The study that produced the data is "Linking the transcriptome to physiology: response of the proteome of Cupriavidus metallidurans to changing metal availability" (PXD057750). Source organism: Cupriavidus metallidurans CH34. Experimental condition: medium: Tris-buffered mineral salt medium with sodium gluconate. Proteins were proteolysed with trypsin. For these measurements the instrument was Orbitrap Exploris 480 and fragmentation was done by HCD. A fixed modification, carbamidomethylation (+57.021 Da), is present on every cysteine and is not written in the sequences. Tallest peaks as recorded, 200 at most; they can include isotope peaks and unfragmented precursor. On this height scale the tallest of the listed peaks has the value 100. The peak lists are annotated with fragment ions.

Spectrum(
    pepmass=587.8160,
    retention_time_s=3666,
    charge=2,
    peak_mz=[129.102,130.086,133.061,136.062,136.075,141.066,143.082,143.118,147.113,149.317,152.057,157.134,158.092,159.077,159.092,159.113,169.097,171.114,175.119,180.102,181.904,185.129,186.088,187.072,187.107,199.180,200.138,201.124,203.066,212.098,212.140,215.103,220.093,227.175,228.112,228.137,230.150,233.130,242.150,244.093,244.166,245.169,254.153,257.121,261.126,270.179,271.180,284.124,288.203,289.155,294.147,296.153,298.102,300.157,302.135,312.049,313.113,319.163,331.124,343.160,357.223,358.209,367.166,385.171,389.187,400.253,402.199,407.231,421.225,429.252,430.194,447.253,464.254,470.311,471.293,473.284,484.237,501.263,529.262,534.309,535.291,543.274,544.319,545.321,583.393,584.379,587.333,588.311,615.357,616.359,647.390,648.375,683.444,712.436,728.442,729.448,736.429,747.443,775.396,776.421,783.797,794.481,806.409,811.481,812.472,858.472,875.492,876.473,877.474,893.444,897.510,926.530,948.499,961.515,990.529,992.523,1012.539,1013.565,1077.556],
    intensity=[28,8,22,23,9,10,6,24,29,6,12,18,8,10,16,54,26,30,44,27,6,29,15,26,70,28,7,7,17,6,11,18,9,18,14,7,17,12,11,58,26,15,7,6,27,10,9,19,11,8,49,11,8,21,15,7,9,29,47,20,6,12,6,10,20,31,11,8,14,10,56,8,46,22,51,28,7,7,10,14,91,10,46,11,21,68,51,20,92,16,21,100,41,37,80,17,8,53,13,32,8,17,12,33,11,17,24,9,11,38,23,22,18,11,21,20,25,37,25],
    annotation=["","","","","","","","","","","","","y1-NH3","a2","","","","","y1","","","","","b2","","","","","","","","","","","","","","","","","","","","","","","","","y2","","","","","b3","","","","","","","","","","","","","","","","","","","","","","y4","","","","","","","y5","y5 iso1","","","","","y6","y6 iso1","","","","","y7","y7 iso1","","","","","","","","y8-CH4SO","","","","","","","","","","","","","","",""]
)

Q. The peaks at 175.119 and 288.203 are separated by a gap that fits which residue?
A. gap=113.084; residue=leucine or isoleucine (L/I); residue mass=113.084

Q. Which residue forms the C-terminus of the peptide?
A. Arginine, i.e. R.

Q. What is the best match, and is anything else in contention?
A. GELM[Oxidation]LAAGQIR
Confidence in the match: 0.99